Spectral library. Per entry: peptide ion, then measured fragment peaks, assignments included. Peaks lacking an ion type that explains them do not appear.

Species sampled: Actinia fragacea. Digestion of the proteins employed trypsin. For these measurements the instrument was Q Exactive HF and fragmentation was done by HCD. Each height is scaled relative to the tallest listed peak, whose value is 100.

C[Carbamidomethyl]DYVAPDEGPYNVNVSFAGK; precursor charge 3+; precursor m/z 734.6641
102.055/18% "imm E",
120.081/60% "imm F",
129.102/33% "y1-H2O",
130.086/16% "y1-NH3",
133.043/26% "a1",
136.075/64% "imm Y",
143.117/21% "int. VA-CO",
147.112/35% "y1",
171.112/20% "int. VA",
204.134/37% "y2",
213.086/28% "int. PD",
214.117/19% "int. NV",
275.170/32% "y3",
276.064/53% "b2",
276.133/15% "int. FAG",
342.128/27% "int. PDE",
363.164/13% "int. SFAG",
375.166/18% "int. PYN",
399.150/22% "int. PDEG",
422.238/18% "y4",
439.126/100% "b3",
509.270/43% "y5",
538.194/45% "b4",
581.235/15% "a5",
598.305/13% "y11 2+",
609.232/52% "b5",
722.379/74% "y7",
821.447/33% "y8",
935.490/50% "y9",
1007.379/23% "b9",
1098.552/20% "y10",
1195.608/26% "y11",
1252.625/23% "y12"
Posterior probability: 99%